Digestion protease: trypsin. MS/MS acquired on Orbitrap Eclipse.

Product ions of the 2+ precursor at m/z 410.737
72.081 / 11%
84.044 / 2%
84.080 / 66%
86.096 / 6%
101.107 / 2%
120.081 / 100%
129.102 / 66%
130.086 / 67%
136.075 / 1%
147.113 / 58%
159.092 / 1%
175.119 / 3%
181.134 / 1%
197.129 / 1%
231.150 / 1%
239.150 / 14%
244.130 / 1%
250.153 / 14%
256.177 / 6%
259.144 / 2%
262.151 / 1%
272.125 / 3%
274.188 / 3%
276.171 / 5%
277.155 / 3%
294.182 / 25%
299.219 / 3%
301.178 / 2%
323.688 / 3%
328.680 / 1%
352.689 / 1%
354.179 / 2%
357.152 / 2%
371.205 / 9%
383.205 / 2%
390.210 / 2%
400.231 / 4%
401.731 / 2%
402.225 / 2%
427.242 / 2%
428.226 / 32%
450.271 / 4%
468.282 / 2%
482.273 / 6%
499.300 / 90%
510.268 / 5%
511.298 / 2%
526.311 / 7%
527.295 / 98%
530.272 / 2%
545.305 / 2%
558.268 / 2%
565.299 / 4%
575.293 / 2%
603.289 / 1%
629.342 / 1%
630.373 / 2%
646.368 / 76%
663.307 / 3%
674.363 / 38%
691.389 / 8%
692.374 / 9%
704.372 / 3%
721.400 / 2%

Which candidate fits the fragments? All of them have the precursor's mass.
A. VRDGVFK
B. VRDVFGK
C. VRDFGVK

It is A, VRDGVFK.

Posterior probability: 99%
Assignments:
* 72.081 = imm(V)
* 84.080 = imm(K-NH3)
* 101.107 = imm(K)
* 120.081 = imm(F)
* 129.102 = y1-H2O
* 130.086 = y1-NH3
* 147.113 = y1
* 239.150 = b2-NH3
* 256.177 = b2
* 272.125 = int DGV
* 276.171 = y2-H2O
* 277.155 = y2-NH3
* 294.182 = y2
* 328.680 = b6-H2O++
* 352.689 = y6-NH3++
* 354.179 = b3-NH3
* 371.205 = b3
* 400.231 = a4
* 401.731 = parent-H2O++
* 402.225 = parent-NH3++
* 428.226 = b4
* 450.271 = y4
* 499.300 = a5
* 510.268 = b5-NH3
* 527.295 = b5
* 565.299 = y5
* 646.368 = a6
* 674.363 = b6
* 704.372 = y6-NH3
* 721.400 = y6